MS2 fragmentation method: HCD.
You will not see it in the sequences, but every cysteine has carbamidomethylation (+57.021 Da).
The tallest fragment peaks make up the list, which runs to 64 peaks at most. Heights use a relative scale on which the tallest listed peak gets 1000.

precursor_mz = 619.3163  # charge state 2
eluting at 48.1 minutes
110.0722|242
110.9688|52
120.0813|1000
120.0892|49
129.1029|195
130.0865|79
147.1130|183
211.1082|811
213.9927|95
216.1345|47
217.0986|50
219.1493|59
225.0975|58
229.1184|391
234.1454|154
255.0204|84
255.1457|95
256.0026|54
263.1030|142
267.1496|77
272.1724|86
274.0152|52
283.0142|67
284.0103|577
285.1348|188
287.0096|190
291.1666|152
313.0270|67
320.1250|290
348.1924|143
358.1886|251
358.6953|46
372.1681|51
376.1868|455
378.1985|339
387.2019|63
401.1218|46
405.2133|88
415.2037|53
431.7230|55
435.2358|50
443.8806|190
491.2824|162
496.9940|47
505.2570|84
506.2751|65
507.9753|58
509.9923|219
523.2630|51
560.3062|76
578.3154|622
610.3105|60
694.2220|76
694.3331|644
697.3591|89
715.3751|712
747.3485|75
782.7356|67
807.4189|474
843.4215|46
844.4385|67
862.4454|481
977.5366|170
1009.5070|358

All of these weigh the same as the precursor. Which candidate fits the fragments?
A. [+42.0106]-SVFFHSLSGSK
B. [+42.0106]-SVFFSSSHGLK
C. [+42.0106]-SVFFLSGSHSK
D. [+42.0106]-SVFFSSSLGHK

Answer: A

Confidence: almost certain
Assignments: 147.1130 (y1) | 234.1454 (y2) | 291.1666 (y3) | 378.1985 (y4) | 491.2824 (y5) | 578.3154 (y6) | 715.3751 (y7) | 358.1886 (y7 2+) | 862.4454 (y8) | 431.7230 (y8 2+) | 1009.5070 (y9) | 505.2570 (y9 2+) | 229.1184 (b2) | 376.1868 (b3) | 747.3485 (b6) | 129.1029 (y1-H2O) | 130.0865 (y1-NH3) | 216.1345 (y2-H2O) | 560.3062 (y6-H2O) | 697.3591 (y7-H2O) | 844.4385 (y8-H2O) | 211.1082 (b2-H2O) | 348.1924 (a3) | 610.3105 (prec-H2O 2+) | 225.0975 (internal-HS) | 285.1348 (internal-FH) | 372.1681 (internal-FHS) | 110.0722 (immonium H) | 120.0813 (immonium F)